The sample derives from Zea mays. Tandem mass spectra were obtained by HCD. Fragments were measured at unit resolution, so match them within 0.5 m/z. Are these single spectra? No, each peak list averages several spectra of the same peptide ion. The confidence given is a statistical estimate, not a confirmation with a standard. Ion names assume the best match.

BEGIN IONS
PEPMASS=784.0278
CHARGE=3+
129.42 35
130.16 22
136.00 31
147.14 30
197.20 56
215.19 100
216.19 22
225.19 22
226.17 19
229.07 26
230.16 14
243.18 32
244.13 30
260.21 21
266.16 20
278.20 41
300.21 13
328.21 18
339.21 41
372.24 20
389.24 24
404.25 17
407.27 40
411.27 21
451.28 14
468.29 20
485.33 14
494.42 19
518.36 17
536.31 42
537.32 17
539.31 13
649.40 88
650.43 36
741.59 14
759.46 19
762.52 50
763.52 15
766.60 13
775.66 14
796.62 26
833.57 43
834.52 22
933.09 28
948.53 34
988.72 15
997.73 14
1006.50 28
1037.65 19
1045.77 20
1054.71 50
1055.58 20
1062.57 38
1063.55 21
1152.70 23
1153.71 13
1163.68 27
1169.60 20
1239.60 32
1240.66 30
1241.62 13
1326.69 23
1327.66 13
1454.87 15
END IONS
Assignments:
130.16  y_1-NH3
136.00  immonium Y
147.14  y_1
215.19  a_2
225.19  b_2-H2O
243.18  b_2
260.21  y_2-H2O
278.20  y_2
339.21  b_3-H2O
389.24  y_3-H2O
407.27  y_3
468.29  b_4-H2O
518.36  y_4-H2O
536.31  y_4
537.32  y_4 isotope
649.40  y_5
650.43  y_5 isotope
759.46  b_6 or b_12 2+
762.52  y_6
763.52  y_6 isotope
796.62  y_13 2+
833.57  y_7
834.52  y_7 isotope
933.09  y_15 2+
948.53  y_8
988.72  y_16-H2O 2+
997.73  y_16 2+
1006.50  b_8-H2O
1045.77  y_17-H2O 2+
1054.71  y_17 2+
1062.57  y_9
1063.55  y_9 isotope
1163.68  y_10
1169.60  b_9-H2O
1326.69  y_11
1327.66  y_11 isotope
1454.87  y_12
Proposed peptides:
1) ELNEC(cam)LHQYTNDAILEEMK (99%)
Molecular formula: C99H156N26O36S2 | Monoisotopic mass: 2349.0617 Da | Intensity explained: 67% | Cleavages seen: 16 of 18 | Stretches of unproven order: E1-L2, C5-L6